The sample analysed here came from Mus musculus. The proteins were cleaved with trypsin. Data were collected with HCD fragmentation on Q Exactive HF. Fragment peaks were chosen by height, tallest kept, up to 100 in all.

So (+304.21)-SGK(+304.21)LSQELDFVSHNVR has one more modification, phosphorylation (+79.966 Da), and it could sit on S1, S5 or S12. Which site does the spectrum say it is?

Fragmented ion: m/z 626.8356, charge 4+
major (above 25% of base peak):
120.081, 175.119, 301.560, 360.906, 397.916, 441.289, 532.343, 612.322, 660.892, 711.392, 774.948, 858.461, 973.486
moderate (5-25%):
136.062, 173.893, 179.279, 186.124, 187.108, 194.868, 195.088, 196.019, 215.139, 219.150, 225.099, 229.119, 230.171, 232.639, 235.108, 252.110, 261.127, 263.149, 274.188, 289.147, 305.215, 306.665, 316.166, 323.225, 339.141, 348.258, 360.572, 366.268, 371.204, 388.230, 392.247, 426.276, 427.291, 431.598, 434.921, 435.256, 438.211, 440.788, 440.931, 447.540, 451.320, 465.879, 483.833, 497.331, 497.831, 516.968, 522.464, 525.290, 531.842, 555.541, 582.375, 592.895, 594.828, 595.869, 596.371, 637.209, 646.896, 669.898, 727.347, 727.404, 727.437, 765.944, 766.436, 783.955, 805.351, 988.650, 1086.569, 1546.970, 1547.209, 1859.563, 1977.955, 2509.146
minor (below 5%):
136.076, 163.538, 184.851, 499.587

b1+ at 392.247, b3++ at 441.289 and b4++ at 497.831 can be matched with the modification on S5, but not with it on S1. The evidence from y5+ at 612.322, y7+ at 858.461 and y8+ at 973.486 fits S5 and not S12. With the modification at S5, the peptide reads (+304.21)-SGK(+304.21)LS(+79.97)QELDFVSHNVR.

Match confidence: 99%
Fragment matches:
| m/z | ion |
|---|---|
| 612.322 | y5+ |
| 441.289 | b3++ |
| 120.081 | immonium F |
| 660.892 | b7-H3PO4++ |
| 175.119 | y1+ |
| 774.948 | b9-H3PO4++ |
| 858.461 | y7+ |
| 532.343 | b5-H3PO4++ |
| 973.486 | y8+ |
| 711.392 | y6+ |
| 497.831 | b4++ |
| 596.371 | b6-H3PO4++ |
| 305.215 | tag ion |
| 525.290 | y4+ |
| 392.247 | b1+ |
| 225.099 | internal SH |
| 306.665 | y5++ |
| 263.149 | y4++ |
| 388.230 | y3+ |
| 1086.569 | y9+ |
| 438.211 | internal VSHN |
| 339.141 | internal SHN |
| 371.204 | y3-NH3+ |
| 252.110 | internal HN |
| 274.188 | y2+ |
| 187.108 | internal VS |
| 229.119 | internal LD |